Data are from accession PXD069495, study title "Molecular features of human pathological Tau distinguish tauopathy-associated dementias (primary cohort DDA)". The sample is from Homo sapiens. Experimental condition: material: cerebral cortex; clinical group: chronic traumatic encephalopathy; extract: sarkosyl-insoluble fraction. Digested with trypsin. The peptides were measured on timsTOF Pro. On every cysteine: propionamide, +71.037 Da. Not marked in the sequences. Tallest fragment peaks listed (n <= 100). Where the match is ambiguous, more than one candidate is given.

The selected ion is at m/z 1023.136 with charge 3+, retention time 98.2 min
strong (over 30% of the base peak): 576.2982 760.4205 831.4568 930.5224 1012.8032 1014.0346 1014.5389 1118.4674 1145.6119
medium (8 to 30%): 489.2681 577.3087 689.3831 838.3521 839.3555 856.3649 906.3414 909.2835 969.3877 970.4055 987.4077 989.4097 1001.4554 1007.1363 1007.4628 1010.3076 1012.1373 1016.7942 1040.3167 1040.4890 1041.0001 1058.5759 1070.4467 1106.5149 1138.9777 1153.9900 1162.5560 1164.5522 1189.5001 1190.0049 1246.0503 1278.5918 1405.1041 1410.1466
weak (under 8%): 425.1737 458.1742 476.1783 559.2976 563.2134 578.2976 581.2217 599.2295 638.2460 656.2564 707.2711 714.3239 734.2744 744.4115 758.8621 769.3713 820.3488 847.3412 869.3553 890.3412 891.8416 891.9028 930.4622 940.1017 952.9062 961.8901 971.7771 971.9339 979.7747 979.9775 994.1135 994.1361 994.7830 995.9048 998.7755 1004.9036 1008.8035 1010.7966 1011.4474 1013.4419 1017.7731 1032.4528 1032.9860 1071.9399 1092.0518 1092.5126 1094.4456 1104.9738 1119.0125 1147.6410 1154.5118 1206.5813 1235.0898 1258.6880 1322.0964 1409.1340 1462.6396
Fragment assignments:
ion	m/z
b4	425.1737
y4	489.2681
y5	576.2982
b6-18	581.2217
b6	599.2295
b7-18	638.2460
b7	656.2564
y6	689.3831
y7	760.4205
y8	831.4568
b9-18	838.3521
b9-18 isotope	839.3555
b9	856.3649
y9	930.5224
b10-18	969.3877
b10	987.4077
y19^2+	1041.0001
y10	1058.5759
y20^2+	1106.5149
y11	1145.6119
y22^2+	1206.5813
y23^2+	1235.0898
y12	1258.6880
y24^2+	1278.5918
y27^2+	1409.1340
Peptide matches:
  SYSSSSGSLMP[Oxidation]SLENLDLSQVAAISNDLK plus a calcium ion in place of two protons (+37.947 Da), site not determined (confidence 0.90)
Protein's organism: Homo sapiens
Neutral mass: 3066.386 Da